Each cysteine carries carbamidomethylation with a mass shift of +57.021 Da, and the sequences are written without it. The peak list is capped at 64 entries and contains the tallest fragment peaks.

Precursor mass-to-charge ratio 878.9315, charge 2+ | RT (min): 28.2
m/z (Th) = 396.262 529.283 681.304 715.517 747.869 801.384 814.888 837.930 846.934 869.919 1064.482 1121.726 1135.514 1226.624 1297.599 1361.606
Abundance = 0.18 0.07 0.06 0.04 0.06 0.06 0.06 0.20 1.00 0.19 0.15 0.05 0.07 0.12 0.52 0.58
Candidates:
* KPGLPEAPTNM[Oxidation]LDDSR (fairly confident)
Modified residues: oxidation on M11
Molecular formula: C73H121N21O27S
Precursor mass error: +1.3 ppm
Intensity explained: 67%
Bonds covered: 4 of 15
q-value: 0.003
Precursor neutral mass: 1755.848 Da
What each peak is:
* 396.262 = b4
* 681.304 = y12(2+)
* 814.888 = y15(2+)
* 846.934 = p-CH4SO(2+)
* 869.919 = p-H2O(2+)
* 1064.482 = y9
* 1135.514 = y10
* 1361.606 = y12

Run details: The sample originates from Arabidopsis thaliana. Sample details: strain: Col-0; time: 2.5 weeks growth; medium: soil, 16 hour photoperiod. The digest was prepared with trypsin. The instrument was Q Exactive.